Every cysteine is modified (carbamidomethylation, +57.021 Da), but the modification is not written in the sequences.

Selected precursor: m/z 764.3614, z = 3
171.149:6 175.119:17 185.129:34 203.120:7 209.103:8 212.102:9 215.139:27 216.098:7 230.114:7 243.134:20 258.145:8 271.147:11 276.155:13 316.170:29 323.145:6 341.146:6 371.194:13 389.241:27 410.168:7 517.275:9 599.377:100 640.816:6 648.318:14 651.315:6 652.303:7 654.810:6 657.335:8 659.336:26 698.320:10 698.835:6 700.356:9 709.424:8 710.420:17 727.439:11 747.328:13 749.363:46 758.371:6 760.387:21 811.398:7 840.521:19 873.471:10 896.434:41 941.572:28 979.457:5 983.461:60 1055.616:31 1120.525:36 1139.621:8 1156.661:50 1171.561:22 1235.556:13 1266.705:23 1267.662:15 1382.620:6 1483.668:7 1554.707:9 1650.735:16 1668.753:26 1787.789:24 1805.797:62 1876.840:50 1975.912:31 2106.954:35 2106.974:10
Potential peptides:
1. AIMVAHNATFDHSFTMAAAER 0.99
Modified residues: none | Mass error: +0.0 ppm | Backbone bonds with an ion: 16 of 20 | Protein: Ribonuclease T (rnt, A0ABD0BNH0) | Measured neutral mass: 2290.062 Da | Order not shown by the fragments: A1-I2, A17-E20
Peak labels:
175.119 → y(1)
185.129 → b(2)
209.103 → int(AH)
316.170 → b(3)
323.145 → int(AHN)
517.275 → y(5)
648.318 → y(6)
654.810 → b(12) 2+
749.363 → y(7)
896.434 → y(8)
979.457 → y(18)-H2O 2+
983.461 → y(9)
1120.525 → y(10)
1171.561 → b(11)
1235.556 → y(11)
1382.620 → y(12)
1483.668 → y(13)
1554.707 → y(14)
1650.735 → y(15)-H2O
1668.753 → y(15)
1787.789 → y(16)-H2O
1805.797 → y(16)
1876.840 → y(17)
1975.912 → y(18)
2106.954 → y(19)

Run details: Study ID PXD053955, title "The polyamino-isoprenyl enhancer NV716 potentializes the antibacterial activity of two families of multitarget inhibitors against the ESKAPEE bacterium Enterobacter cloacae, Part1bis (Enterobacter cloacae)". The sample is from Enterobacter cloacae. Sample details: strain: ATCC 23355; material: cell lysate; extract: streptavidin enrichment of click-labelled proteins. The protease used was trypsin. Instrument of acquisition: Q Exactive Plus. The software merged each recognised isotope cluster into one peak at charge 1.